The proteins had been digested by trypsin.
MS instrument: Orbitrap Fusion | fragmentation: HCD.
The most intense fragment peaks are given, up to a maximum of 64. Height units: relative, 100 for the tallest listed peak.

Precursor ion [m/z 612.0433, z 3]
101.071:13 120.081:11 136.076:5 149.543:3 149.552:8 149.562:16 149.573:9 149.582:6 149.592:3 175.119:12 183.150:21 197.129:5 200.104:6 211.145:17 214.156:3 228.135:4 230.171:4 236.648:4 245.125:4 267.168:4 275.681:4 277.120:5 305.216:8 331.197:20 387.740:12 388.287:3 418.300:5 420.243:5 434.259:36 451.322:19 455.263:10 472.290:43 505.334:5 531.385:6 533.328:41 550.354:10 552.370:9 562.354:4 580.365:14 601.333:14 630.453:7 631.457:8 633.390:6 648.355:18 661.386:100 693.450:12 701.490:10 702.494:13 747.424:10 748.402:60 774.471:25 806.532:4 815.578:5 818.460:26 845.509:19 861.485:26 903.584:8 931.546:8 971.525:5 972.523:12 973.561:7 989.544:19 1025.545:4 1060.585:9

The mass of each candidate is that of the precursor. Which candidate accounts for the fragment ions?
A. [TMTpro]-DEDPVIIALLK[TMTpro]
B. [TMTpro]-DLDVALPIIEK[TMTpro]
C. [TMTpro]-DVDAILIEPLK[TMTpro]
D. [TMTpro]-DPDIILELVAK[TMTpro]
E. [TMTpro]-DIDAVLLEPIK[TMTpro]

Answer: B
Ion types: b and y; matched: 2 for A, 11 for B, 5 for C, 2 for D and 7 for E.

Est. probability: 99%
Peak labels: 305.216 cleaved tag | 420.243 b1 | 451.322 y1 | 505.334 a2 | 533.328 b2 | 562.354 y2-H2O | 580.365 y2 | 648.355 b3 | 693.450 y3 | 747.424 b4 | 806.532 y4 | 818.460 b5 | 903.584 y5 | 931.546 b6
Further peaks fit a co-eluting peptide: [TMTpro]-EVQLAQIFEPLSR/3 at m/z 612.02, with 175.119 y1 | 472.290 y4 | 601.333 y5 | 661.386 b3 | 748.402 y6 | 774.471 b4 | 845.509 b5 | 861.485 y7 | 989.544 y8 | 1060.585 y9